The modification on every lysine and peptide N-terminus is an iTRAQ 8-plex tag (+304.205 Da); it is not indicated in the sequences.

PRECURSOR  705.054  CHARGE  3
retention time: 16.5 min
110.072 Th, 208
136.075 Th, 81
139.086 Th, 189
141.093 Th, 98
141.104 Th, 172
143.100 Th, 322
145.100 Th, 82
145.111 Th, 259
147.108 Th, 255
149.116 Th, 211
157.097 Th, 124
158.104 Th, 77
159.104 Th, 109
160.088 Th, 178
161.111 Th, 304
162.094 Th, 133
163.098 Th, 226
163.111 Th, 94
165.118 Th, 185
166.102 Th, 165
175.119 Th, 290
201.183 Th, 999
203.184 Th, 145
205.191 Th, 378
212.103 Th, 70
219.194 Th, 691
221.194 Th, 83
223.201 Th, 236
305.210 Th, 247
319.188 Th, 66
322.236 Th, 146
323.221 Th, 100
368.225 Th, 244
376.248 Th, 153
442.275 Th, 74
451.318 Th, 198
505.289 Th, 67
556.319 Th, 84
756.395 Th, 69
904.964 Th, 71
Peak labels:
- y1, 175.119
- y4, 442.275
- y5, 556.319
- y7, 756.395
- b1, 376.248
- b2, 505.289
- immonium Y, 136.075
- whole tag, 305.210
Peptide call: AEGAKEYAENPAVR (90%)
Formula: C78[13C]14H149N25[15N]2O29
Calculated mass: 2112.1425 Da
Share of listed intensity explained: 13%
Bonds covered: 6 of 13
Neutral mass: 2112.140 Da
Order not fixed by the main ion series: G3-Y7, A8-E9, P11-V13

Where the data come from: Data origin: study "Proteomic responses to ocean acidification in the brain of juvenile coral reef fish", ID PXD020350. Sample: Acanthochromis polyacanthus. Sample details: material: whole brain; time: juvenile, 5 weeks old; extract: protein, tryptic peptides, SCX fractionated; mixed channels: control and elevated CO2 (short-term, long-term, inter-generational) for sensitive and tolerant parental phenotypes. Digestion enzyme: trypsin. For these measurements the instrument was Q Exactive HF.